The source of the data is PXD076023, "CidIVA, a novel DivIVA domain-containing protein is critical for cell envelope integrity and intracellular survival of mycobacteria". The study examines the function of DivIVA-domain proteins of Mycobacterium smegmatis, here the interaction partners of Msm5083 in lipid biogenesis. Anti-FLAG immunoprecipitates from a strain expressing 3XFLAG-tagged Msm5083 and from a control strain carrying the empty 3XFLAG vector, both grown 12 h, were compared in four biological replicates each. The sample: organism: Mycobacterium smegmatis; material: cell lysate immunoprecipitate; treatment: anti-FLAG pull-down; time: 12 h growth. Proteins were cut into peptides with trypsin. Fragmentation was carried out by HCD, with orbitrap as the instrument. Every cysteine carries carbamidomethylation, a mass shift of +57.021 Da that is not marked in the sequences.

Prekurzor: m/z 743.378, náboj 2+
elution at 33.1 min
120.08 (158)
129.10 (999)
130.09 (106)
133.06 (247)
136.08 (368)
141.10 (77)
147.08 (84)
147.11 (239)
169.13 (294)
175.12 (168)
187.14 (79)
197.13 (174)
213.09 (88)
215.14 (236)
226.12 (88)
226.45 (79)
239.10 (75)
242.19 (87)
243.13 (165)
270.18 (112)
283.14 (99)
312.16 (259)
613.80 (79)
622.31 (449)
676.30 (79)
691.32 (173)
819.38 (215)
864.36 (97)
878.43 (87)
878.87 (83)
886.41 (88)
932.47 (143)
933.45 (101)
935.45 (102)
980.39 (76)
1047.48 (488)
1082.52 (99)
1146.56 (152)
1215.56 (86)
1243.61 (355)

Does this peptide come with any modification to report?
No, none.

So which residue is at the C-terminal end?
R, arginine.

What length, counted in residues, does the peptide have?
The peptide has 12 residues.

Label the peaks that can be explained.
  175.12 y1 +R
  691.32 y5
  819.38 y6 +Q
  932.47 y7 +I
  1047.48 y8 +D
  1146.56 y9 +V
  1243.61 y10 +P
  622.31 y10(2+)
  243.13 b2 +IE
  613.80 y10-17(2+)
  215.14 a2
  312.16 internal PVD

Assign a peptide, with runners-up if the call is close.
IEPVDIQQEMQR
Estimated confidence: 0.90
Other possibilities: none